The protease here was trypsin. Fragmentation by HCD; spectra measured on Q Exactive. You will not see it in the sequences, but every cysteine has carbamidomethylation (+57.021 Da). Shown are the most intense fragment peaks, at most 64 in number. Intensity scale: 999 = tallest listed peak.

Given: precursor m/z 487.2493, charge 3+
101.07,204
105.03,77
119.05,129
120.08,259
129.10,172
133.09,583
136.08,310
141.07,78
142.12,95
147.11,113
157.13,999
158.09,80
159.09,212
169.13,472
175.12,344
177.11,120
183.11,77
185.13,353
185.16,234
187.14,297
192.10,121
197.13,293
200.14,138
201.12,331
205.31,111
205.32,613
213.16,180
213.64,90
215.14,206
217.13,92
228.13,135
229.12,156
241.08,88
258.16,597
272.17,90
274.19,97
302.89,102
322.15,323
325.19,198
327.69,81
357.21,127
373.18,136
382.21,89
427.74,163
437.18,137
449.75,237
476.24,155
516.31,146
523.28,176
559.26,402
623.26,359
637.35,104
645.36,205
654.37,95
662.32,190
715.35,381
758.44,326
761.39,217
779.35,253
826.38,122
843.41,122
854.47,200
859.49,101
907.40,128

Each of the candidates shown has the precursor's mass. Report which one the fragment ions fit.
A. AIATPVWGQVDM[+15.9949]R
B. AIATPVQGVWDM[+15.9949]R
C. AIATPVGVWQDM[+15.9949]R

B

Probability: 0.99
Identified fragments: 101.07 (Q immonium) | 157.13 (a2) | 158.09 (y1-NH3) | 159.09 (W immonium) | 175.12 (y1) | 185.13 (b2) | 258.16 (y2-CH4SO) | 322.15 (y2) | 325.19 (internal PVQ) | 357.21 (b4) | 373.18 (y3-CH4SO) | 382.21 (internal PVQG) | 437.18 (y3) | 559.26 (y4-CH4SO) | 623.26 (y4) | 715.35 (y6-CH4SO) | 779.35 (y6) | 843.41 (y7-CH4SO) | 907.40 (y7)